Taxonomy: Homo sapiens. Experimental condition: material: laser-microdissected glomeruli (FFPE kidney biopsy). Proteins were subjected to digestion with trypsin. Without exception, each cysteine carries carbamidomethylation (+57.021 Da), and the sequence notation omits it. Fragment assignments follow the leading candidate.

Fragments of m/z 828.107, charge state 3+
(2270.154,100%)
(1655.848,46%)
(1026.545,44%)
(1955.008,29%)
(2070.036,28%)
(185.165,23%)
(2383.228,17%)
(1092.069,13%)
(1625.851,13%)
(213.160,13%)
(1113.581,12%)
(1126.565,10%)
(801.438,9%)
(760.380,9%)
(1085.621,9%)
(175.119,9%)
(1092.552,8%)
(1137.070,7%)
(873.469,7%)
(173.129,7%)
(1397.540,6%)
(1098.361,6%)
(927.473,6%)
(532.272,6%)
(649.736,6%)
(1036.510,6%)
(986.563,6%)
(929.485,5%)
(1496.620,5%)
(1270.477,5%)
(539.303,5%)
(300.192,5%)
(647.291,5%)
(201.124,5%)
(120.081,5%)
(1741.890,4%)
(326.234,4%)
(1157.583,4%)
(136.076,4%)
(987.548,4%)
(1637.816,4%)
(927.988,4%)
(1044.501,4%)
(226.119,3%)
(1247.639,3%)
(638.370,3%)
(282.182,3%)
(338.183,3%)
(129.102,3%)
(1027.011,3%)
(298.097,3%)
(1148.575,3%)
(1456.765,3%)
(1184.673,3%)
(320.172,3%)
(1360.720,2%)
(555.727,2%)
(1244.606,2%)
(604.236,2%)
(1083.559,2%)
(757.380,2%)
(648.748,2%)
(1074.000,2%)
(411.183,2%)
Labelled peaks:
- 175.119: y1 +R
- 539.303: y4 +HNL
- 638.370: y5 +V
- 801.438: y6 +Y
- 1026.545: y8 +PQ
- 1113.581: y9 +S
- 1625.851: y13
- 1955.008: y16 +TLD
- 2070.036: y17 +D
- 1092.069: y18^2+ +L
- 2270.154: y19 +S
- 2383.228: y20 +L
- 213.160: b2 +VL
- 300.192: b3 +S
- 1456.765: b13
- 1027.011: y17-NH3^2+
- 1083.559: y18-NH3^2+
- 1126.565: y19-H2O^2+
- 282.182: b3-H2O
- 185.165: a2
- 173.129: internal LS-CO
- 201.124: internal LS
- 226.119: internal PQ
- 136.076: imm(Y)
Proposed sequence: VLSLDTLDRDQLSPQYVHNLR
P(correct): 99%
Calculated monoisotopic mass: 2481.2976 Da; Matched intensity: 62%; Bond coverage: 12 of 20; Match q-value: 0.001; Protein's organism: Homo sapiens; Stretches of unproven order: T6-D8, R9-L12, P14-Q15, H18-L20